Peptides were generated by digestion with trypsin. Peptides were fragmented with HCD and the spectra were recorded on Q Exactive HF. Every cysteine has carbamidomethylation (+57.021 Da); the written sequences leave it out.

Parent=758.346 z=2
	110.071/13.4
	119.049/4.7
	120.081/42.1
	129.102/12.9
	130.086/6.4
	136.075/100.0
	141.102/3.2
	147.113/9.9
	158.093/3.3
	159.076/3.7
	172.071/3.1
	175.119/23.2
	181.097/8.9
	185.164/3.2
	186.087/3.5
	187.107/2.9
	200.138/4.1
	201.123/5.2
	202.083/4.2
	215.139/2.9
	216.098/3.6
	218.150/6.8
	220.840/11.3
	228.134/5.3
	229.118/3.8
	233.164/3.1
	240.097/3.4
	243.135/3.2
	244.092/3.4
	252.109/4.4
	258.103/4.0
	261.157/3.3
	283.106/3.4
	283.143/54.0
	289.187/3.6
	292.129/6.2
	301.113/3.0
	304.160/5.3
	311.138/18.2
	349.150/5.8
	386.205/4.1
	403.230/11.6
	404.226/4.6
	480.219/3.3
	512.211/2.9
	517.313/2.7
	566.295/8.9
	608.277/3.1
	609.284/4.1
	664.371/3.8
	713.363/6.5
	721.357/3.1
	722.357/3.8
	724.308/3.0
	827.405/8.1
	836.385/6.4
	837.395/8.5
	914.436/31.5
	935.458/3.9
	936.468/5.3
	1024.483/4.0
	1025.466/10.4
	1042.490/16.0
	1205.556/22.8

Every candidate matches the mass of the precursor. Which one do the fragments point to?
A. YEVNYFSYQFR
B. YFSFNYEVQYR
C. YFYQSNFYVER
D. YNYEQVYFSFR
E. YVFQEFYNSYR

C
Tally of matched b and y ions: 1 for A, 3 for B, 10 for C, 1 for D and 1 for E.

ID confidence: 99%
Fragment matches: [(136.075, "imm Y"), (283.143, "a2"), (120.081, "imm F"), (914.436, "y7"), (175.119, "y1"), (1205.556, "y9"), (311.138, "b2"), (1042.490, "y8"), (403.230, "y3"), (1025.466, "y8-NH3"), (566.295, "y4"), (827.405, "y6"), (713.363, "y5"), (292.129, "int YQ"), (349.150, "int SNF"), (304.160, "y2"), (201.123, "int VE-CO"), (202.083, "int SN"), (386.205, "y3-NH3"), (1024.483, "y8-H2O"), (229.118, "int VE"), (216.098, "int QS"), (158.093, "y1-NH3"), (512.211, "int SNFY")]